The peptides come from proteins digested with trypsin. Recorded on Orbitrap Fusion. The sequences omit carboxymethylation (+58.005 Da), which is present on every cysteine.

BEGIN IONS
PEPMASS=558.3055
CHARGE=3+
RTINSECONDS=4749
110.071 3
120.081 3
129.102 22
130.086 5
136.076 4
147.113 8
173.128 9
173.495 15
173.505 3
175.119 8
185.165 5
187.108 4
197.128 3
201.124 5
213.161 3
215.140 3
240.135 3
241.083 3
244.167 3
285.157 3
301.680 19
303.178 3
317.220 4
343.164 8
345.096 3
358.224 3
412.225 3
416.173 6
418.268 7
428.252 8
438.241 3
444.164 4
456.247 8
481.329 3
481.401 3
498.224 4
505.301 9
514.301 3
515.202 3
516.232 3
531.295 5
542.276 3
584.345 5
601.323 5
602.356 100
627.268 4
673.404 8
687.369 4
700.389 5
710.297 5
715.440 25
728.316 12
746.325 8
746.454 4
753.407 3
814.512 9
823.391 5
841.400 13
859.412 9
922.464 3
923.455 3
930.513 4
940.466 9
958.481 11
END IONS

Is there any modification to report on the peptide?
No reportable modification.

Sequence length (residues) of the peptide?
15 residues long.

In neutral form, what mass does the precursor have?
Result 1671.895 Da; calc: (m/z − 1.00728) × 3.

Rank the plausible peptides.
EEKEETLVIPSTGIK
ID confidence: 99%
Could also be: none

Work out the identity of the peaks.
y6 at 602.36, y7 at 715.44, y1-H2O at 129.10, y6^2 at 301.68, b7-H2O at 841.40, b6-H2O at 728.32, b8 at 958.48, b7 at 859.41, y5 at 505.30, b8-H2O at 940.47, y8 at 814.51, int PSTGI at 456.25, b6 at 746.33, int PSTG at 343.16, y1 at 147.11, y4 at 418.27, y4-NH3^2 at 201.12, int LV-CO at 185.17, y1-NH3 at 130.09, y6-H2O at 584.35, y3 at 317.22, b4-H2O at 498.22, b5-H2O at 627.27, int LV at 213.16, b4 at 516.23, int TL at 215.14, b2-H2O at 241.08, y7^2 at 358.22, int TL-H2O at 197.13

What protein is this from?
Protein LTV1 homolog (LTV1, Q96GA3), residues 94 to 108.

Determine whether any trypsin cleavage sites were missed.
1, after K3.

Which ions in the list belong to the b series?
b4, b6, b7 and b8.